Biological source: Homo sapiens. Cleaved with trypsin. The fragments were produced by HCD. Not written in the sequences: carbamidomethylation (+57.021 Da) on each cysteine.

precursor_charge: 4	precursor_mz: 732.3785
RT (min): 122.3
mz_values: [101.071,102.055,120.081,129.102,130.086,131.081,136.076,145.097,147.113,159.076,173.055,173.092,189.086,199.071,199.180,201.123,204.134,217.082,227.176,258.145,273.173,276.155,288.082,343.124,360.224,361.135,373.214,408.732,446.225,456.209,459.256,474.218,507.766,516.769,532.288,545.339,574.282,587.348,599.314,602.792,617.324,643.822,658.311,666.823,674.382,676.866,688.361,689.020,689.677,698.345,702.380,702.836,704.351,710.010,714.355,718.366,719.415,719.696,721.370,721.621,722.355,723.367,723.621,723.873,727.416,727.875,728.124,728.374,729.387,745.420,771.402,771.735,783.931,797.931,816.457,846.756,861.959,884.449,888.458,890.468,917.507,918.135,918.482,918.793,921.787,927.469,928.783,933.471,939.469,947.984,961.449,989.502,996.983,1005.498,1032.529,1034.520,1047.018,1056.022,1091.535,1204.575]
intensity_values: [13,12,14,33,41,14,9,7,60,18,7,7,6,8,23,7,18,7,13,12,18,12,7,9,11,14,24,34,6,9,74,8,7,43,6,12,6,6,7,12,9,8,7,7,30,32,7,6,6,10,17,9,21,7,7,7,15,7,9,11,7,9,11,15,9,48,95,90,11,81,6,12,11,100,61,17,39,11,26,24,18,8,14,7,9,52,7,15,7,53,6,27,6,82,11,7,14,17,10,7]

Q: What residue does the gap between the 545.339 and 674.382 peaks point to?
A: The spacing of 129.043 matches glutamate (E), whose residue mass is 129.043.

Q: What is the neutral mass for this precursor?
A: 2925.485 Da = 4 × (m/z − 1.00728).

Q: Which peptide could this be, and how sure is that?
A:
#1 LLEEERRLQGQLEQGDDTAAERLEK | near certain, 99%

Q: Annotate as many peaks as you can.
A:
ion	m/z
y1	147.113
y2	276.155
y4	545.339
y4²⁺	273.173
y5	674.382
y6	745.420
y6²⁺	373.214
y7	816.457
y7²⁺	408.732
y8	917.507
y8²⁺	459.256
y9	1032.529
y9²⁺	516.769
y10²⁺	574.282
y11	1204.575
y11²⁺	602.792
y12²⁺	666.823
y19³⁺	719.696
y20³⁺	771.735
b2	227.176
b11²⁺	676.866
b13²⁺	797.931
b13³⁺	532.288
b14²⁺	861.959
b15²⁺	890.468
b16²⁺	947.984
b17²⁺	1005.498
b18²⁺	1056.022
b18³⁺	704.351
b19²⁺	1091.535
b22³⁺	846.756
b23³⁺	884.449
b24³⁺	927.469
y1-H2O	129.102
y1-NH3	130.086
y2-H2O	258.145
y6-H2O	727.416
y9-H2O²⁺	507.766
y12-NH3²⁺	658.311
b16-NH3²⁺	939.469
b17-NH3²⁺	996.983
b18-H2O²⁺	1047.018
a2	199.180
p-H2O⁴⁺	727.875
p-NH3⁴⁺	728.124
internal-TA-CO	145.097
internal-GD	173.055
internal-TA	173.092
internal-DT-CO	189.086
internal-DT-H2O	199.071
internal-DT	217.082
internal-GDD	288.082
immonium Q	101.071
immonium E	102.055
p-NH3⁴⁺+i	728.374

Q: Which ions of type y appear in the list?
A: y1, y2, y4, y5, y6, y7, y8, y9, y10, y11, y12, y19 and y20.

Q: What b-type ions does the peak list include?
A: b2, b11, b13, b14, b15, b16, b17, b18, b19, b22, b23 and b24.

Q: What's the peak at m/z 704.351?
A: m/z 704.351 corresponds to b18³⁺, i.e. the first 18 residues (LLEEERRLQGQLEQGDDT), charge 3+.

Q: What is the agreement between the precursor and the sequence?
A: The calculated m/z comes out at 732.3771, for an error of +1.9 ppm.